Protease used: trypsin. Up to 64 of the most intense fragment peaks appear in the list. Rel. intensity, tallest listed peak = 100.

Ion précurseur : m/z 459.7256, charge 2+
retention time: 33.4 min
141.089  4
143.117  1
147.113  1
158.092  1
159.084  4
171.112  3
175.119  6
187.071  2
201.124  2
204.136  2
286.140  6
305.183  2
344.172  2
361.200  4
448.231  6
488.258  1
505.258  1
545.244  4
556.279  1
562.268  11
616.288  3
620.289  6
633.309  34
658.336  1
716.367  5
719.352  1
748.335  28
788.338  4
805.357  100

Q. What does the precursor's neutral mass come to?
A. 917.437 Da [(m/z − 1.00728) × 2].

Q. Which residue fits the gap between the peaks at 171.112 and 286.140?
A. The gap equals 115.028 and corresponds to aspartate (D), which has a residue mass of 115.027.

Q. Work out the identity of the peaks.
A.
ion	m/z
y1	175.119
y2	361.200
y3	448.231
y4	562.268
y5	633.309
y6	748.335
y7	805.357
b2	171.112
b3	286.140
y1-NH3	158.092
y2-NH3	344.172
y4-NH3	545.244
y5-NH3	616.288
y7-NH3	788.338
a2	143.117
int. DA	187.071

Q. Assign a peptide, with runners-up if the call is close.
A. IGDANSWR
Estimated confidence: 99%

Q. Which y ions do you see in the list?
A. y1, y2, y3, y4, y5, y6 and y7.

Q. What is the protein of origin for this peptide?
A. Protein MODIFIER OF SNC1 1 (MOS1, Q9SB63), residues 240 to 247 (other genes whose proteins hold it: 4).